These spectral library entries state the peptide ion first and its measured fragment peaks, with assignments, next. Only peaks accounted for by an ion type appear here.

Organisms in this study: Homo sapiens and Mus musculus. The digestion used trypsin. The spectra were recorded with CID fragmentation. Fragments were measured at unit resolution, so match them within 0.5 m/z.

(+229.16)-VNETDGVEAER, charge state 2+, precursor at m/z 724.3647
301.15:50 (a1+)
329.28:58 (b1+)
375.15:144 (y3+)
376.17:30 (y3+ iso1)
443.15:40 (b2+)
487.10:29 (y4-NH3+)
504.18:40 (y4+)
544.35:26 (a3+)
572.12:61 (b3+)
660.22:913 (y6+)
661.37:128 (y6+ iso1)
673.36:59 (b4+)
715.22:179 (p-H2O++)
788.65:1000 (b5+)
845.25:61 (b6+)
876.31:84 (y8+)
877.22:28 (y8+ iso1)
1073.42:208 (b8+)
1102.44:38 (y10-NH3+)
1119.41:177 (y10+)
1120.36:28 (y10+ iso1)
1144.34:34 (b9+)
1273.31:135 (b10+)
ID confidence: secure

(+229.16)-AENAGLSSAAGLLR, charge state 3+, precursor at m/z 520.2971
175.08:153 (y1+)
271.10:72 (y2-NH3+)
288.03:82 (y2+)
436.80:126 (b7++)
458.15:333 (y4+)
459.24:75 (y4+ iso1)
471.19:341 (b8-H2O++)
499.23:187 (y11-H2O++)
506.70:1000 (b9-H2O++)
508.26:679 (y11++)
514.41:350 (p-H2O+++)
529.15:361 (y5+)
530.33:77 (y5+ iso1)
551.31:670 (b10++)
600.37:155 (y6+)
636.29:256 (b12++)
672.34:128 (b5+)
693.09:212 (b13++)
767.24:679 (b6-H2O+)
774.19:126 (y8+)
785.33:74 (b6+)
ID confidence: secure

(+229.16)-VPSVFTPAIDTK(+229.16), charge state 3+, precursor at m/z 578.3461
376.13:504 (y1+)
377.25:72 (y1+ iso1)
428.29:304 (y6-H2O++)
430.83:214 (b6++)
437.29:501 (y6++)
477.11:122 (y2+)
487.84:70 (y7++)
515.03:421 (b8++)
571.20:575 (b9++)
572.31:1000 (p-H2O+++)
574.17:103 (y3-H2O+)
592.27:347 (y3+)
593.43:89 (y3+ iso1)
628.86:137 (b10++)
679.64:921 (b11++)
759.33:92 (b5+)
855.44:46 (y6-H2O+)
860.38:401 (b6+)
861.50:151 (b6+ iso1)
873.41:152 (y6+)
1028.40:47 (b8+)
ID confidence: secure